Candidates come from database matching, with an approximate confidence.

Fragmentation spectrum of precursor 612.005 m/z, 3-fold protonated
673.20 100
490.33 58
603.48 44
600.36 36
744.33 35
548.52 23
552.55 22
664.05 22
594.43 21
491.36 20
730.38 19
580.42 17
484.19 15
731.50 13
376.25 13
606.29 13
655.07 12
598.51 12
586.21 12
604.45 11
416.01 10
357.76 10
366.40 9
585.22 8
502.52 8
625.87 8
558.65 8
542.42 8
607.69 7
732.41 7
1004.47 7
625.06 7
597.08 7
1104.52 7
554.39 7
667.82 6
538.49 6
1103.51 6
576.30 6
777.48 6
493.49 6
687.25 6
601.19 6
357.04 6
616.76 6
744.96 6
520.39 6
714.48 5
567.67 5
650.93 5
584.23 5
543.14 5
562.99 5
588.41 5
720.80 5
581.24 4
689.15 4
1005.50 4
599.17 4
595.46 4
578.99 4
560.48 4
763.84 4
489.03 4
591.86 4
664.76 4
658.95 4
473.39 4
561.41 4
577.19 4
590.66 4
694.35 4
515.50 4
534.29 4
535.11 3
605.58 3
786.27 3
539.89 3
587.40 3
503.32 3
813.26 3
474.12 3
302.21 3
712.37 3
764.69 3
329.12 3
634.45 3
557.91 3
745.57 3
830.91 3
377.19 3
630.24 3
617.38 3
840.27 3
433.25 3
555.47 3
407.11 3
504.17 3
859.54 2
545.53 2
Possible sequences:
1. SSTATHPPGPAVQLNK[TMT6plex] [98%]
Molecular formula: C77[13C]4H133N22[15N]O25
Monoisotopic mass: 1832.9948 Da
Share of listed intensity explained: 45%
Backbone bonds with an ion: 7 of 15
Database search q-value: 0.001
Source protein: Ribosomal RNA processing protein 1 homolog B (RRP1B, Q14684)
Location: 661-676
Observed mass: 1832.993 Da
Interpreted peaks: y1 376.25 | y2 490.33 | y3 603.48 | y4 731.50 | y4^2 366.40 | y5^2 416.01 | y12^2 744.33 | b6 585.22 | b11 1004.47 | b12 1103.51 | b12^2 552.55 | b14^2 673.20 | b4-H2O 329.12 | b14-H2O^2 664.05 | precursor-H2O^3 606.29 | y1 iso1 377.19 | y2 iso1 491.36 | y3 iso1 604.45 | y4 iso1 732.41 | b11 iso1 1005.50

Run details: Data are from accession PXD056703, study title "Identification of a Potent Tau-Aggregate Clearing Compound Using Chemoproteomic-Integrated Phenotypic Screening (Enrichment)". Biological source: Homo sapiens. Chemoproteomic target identification for a tau-aggregate clearing compound: SH-SY5Y cells were treated with photoaffinity/alkyne probe compounds with or without excess competitor compound, and probe-labelled proteins were enriched and quantified by TMT multiplexing. The study aims to find the protein targets (e.g. ER thioredoxin-domain proteins) that mediate tau aggregate clearance. Conditions of this sample: strain: SH-SY5Y; material: cell lysate; extract: streptavidin enrichment of probe-labelled proteins. For digestion, trypsin was used. Acquisition: CID on Orbitrap Fusion Lumos. MS2 resolution: low (0.5 m/z tolerance).